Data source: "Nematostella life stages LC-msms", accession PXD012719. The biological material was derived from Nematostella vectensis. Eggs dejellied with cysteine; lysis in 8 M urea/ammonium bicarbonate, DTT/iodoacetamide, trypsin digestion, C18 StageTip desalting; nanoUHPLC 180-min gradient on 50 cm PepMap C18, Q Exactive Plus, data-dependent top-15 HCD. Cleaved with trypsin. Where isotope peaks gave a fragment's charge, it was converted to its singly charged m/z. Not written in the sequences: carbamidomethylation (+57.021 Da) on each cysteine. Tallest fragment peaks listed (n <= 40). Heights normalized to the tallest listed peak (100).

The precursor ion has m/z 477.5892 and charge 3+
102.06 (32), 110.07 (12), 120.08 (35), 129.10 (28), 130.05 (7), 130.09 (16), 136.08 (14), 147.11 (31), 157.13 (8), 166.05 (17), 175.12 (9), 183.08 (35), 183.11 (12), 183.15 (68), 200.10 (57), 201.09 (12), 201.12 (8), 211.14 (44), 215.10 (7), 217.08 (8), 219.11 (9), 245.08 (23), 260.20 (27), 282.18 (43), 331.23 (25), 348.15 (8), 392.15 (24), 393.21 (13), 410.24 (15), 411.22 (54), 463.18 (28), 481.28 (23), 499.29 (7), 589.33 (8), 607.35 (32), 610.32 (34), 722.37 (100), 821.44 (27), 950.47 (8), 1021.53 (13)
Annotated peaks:
147.11  y1
260.20  y2
331.23  y3
607.35  y5
722.37  y6
821.44  y7
411.22  y7^2
200.10  b2
410.24  b4
481.28  b5
610.32  b6
129.10  y1-H2O
130.09  y1-NH3
589.33  y5-H2O
183.08  b2-NH3
393.21  b4-NH3
183.15  int. PL-CO
201.09  int. AE
211.14  int. PL
215.10  int. VD
217.08  int. DE-CO
219.11  int. FA
245.08  int. DE
282.18  int. PLA
348.15  int. EFA
392.15  int. DEF
463.18  int. DEFA
102.06  immonium E
120.08  immonium F
Sequence: AQPLAEVDEFALK
How sure: confident, 99%
Modifications: none; Formula: C65H103N15O21; Explained intensity: 88%; Backbone bonds with an ion: 9 of 12; From protein: phosphoenolpyruvate mutase (NEMVEDRAFT_v1g189422, A7SG07); Protein's organism: Nematostella vectensis; Residues whose order the peaks leave open: A1-Q2, P3-L4, E9-F10